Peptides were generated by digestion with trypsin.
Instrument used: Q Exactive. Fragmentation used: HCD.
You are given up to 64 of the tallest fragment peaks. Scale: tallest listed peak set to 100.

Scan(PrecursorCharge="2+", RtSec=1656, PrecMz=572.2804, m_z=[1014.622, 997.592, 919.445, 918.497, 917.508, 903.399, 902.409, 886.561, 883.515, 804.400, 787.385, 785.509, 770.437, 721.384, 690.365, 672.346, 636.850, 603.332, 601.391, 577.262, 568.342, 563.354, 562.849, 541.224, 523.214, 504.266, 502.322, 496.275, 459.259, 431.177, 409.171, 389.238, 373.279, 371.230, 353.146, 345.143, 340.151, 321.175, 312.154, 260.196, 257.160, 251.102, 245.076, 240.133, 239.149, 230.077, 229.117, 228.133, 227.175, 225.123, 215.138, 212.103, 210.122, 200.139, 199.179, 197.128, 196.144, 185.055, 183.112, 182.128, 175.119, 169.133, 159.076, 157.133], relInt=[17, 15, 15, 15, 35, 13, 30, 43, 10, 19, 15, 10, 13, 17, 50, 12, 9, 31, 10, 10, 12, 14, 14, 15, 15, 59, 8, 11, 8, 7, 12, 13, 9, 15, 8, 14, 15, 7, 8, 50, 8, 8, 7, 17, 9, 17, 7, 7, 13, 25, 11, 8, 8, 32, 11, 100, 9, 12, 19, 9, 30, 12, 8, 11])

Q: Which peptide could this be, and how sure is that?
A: {"(pyro)-QIDNSVDELK": "99%"}

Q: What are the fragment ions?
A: {"197.128": "a2+", "225.123": "b2+", "229.117": "int. ID", "230.077": "int. DN", "245.076": "int. DE", "260.196": "y2+", "312.154": "a3+", "340.151": "b3+", "371.230": "y3-H2O+", "389.238": "y3+", "431.177": "int. SVDE", "504.266": "y4+", "523.214": "b5-H2O+", "541.224": "b5+", "603.332": "y5+", "690.365": "y6+", "787.385": "y7-NH3+", "804.400": "y7+", "902.409": "y8-NH3+"}

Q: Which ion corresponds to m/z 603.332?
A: The ion y5+ accounts for m/z 603.332: the last 5 residues (VDELK), charge 1+.